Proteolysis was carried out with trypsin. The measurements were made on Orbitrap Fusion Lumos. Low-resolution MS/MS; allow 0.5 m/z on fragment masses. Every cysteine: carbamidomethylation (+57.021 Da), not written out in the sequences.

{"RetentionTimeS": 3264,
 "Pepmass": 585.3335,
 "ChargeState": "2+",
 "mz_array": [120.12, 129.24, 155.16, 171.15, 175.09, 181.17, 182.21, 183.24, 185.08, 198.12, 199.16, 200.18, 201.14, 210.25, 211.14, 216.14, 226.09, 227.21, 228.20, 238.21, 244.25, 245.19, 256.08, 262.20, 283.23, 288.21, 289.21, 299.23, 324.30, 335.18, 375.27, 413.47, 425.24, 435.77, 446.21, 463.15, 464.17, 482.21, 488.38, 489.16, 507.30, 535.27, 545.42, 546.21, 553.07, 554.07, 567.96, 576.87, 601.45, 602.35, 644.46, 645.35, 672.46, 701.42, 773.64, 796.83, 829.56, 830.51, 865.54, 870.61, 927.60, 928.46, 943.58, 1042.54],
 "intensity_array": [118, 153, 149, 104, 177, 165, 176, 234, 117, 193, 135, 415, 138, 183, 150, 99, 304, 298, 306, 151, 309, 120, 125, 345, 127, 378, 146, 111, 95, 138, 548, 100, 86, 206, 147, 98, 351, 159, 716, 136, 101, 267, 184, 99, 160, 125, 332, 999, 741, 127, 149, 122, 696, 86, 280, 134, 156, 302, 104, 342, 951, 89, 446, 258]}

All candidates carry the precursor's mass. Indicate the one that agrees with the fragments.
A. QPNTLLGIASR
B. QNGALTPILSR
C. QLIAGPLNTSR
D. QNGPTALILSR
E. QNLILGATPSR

D, namely QNGPTALILSR. Matched b and y ion counts: 6 for A, 8 for B, 3 for C, 11 for D and 5 for E.

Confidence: 0.99
Annotation: y1 175.09, y2 262.20, y3 375.27, y4 488.38, y5 601.45, y6 672.46, y7 773.64, y8 870.61, y9 927.60, b2-NH3 226.09, b3-NH3 283.23, y5 13C 602.35, y9 13C 928.46